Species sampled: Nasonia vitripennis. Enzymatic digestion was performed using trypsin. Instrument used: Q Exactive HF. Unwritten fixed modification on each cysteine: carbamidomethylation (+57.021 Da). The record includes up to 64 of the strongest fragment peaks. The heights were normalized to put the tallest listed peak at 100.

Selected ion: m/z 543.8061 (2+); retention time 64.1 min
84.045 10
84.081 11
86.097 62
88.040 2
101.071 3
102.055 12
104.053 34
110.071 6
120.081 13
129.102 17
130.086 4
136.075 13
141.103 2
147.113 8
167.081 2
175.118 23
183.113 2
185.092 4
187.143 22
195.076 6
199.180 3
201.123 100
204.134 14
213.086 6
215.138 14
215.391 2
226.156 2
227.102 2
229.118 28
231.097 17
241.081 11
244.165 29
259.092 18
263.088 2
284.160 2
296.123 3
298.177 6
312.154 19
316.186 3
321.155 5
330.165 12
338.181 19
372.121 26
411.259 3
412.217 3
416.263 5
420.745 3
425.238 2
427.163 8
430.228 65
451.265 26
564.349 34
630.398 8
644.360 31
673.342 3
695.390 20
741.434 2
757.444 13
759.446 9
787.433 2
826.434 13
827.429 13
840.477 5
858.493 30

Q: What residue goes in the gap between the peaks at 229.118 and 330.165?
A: The distance between the peaks is 101.047, which fits the residue mass of threonine (T), 101.048.

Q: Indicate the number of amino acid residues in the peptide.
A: It contains 10 residues.

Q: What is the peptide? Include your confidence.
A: DITLTLPEGK
Conf.: 0.99

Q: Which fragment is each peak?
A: y(1) 147.113, y(2) 204.134, y(4) 430.228, y(6) 644.360, y(7) 757.444, y(8) 858.493, b(2) 229.118, b(3) 330.165, y(1)-H2O 129.102, y(1)-NH3 130.086, y(4)-H2O 412.217, y(8)-H2O 840.477, y(8)-H2O^2 420.745, b(3)-H2O 312.154, b(4)-H2O 425.238, a(1) 88.040, a(2) 201.123, int(IT-CO) 187.143, int(IT) 215.138, int(PE) 227.102, int(TLT-H2O) 298.177, int(TLT) 316.186, imm(E-H2O) 84.045, imm(K-NH3) 84.081, imm(L/I) 86.097, imm(E) 102.055
Looks chimeric with: EEMMLLYR [z=2] - y(1) 175.118, b(2) 259.092, y(2) 338.181, y(3) 451.265, y(4) 564.349, y(5) 695.390, y(6) 826.434